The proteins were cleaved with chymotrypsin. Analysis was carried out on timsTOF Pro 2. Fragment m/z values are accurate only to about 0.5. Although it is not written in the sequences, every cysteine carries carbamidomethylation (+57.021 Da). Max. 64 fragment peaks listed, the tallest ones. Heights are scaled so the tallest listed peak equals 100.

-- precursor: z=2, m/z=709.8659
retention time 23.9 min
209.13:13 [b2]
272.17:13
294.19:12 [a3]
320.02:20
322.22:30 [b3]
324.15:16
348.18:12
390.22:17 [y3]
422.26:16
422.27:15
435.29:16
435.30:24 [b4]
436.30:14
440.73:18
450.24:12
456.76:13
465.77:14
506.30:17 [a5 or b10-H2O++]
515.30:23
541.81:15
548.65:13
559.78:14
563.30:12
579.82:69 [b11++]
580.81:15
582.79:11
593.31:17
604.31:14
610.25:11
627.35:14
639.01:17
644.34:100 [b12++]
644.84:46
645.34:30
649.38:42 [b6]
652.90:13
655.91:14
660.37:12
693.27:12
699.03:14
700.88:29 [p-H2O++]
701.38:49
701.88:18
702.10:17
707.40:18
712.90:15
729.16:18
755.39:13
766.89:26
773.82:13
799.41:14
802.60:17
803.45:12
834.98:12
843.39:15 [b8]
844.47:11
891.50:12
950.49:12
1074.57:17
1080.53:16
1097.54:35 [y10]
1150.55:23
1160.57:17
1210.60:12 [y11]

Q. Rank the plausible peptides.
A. HAIIVDGHSVEEL
Match confidence: 99%
Not ruled out: none close

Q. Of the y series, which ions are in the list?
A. y3, y10 and y11.

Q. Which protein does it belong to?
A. Transketolase (TKT, P29401), residues 212 to 224.

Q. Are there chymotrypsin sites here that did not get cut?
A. None.

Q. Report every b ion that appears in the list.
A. b2, b3, b4, b6, b8, b11 and b12.